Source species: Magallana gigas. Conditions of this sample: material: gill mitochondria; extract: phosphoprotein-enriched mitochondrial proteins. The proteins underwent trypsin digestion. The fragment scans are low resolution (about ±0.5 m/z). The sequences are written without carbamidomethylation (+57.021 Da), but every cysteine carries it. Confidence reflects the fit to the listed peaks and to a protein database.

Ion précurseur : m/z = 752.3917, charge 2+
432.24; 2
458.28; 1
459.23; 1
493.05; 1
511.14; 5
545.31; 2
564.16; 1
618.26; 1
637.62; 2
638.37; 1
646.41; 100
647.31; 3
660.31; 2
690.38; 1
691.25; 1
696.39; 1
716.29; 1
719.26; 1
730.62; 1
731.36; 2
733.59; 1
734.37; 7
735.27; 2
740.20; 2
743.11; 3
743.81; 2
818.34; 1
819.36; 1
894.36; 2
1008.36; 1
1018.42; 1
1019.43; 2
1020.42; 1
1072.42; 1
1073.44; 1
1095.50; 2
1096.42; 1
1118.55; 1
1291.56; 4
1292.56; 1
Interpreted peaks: 432.24 y3 +EQR | 545.31 y4 +I | 731.36 y6 +AD | 1095.50 y9 +SNY | 1291.56 y11 +PV | 646.41 y11 2+ | 1096.42 y9 M+1 | 1292.56 y11 M+1
Candidate sequences:
- IVPVSNYADIEQR | very strong, 99%
Mods: none
Share of listed intensity explained: 67%
Bond coverage: 5 of 12
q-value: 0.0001
Measured neutral mass: 1502.769 Da
Order not shown by the fragments: I1-V2, P3-V4, S5-Y7, A8-D9, E11-R13